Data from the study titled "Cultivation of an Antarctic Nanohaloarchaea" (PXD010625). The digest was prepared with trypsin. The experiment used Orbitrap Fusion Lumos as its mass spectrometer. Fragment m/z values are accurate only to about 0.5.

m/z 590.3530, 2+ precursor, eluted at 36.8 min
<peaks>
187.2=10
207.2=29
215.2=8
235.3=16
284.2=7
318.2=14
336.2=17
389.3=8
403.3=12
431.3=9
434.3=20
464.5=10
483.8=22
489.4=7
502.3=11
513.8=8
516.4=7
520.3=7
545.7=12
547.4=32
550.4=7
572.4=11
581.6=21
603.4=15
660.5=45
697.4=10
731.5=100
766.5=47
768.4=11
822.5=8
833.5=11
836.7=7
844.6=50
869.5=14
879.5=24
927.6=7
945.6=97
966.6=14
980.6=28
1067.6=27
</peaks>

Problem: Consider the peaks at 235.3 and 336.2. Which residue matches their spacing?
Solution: That is a gap of 100.9, so it matches threonine (T) (residue mass 101.0).

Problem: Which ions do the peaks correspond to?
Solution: y4 434.3, y5 +I 547.4, y6 +I 660.5, y7 +A 731.5, y8 +L 844.6, y9 +T 945.6, b2 +AY 235.3, b3 +T 336.2, b5 +LA 520.3, b8 +IIS 833.5, y9-18 927.6, y9-18^2 464.5, b3-18 318.2, b4-18 431.3, b5-18 502.3, a2 207.2, precursor-18^2 581.6

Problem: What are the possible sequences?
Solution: AYTLAIISSIK
Match probability: 99%
Could also be: none found

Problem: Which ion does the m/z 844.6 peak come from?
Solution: The m/z 844.6 peak is y8, meaning the last 8 residues (LAIISSIK), charge 1+.

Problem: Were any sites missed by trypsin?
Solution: Missed sites: 0.

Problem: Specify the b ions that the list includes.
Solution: b2, b3, b5 and b8.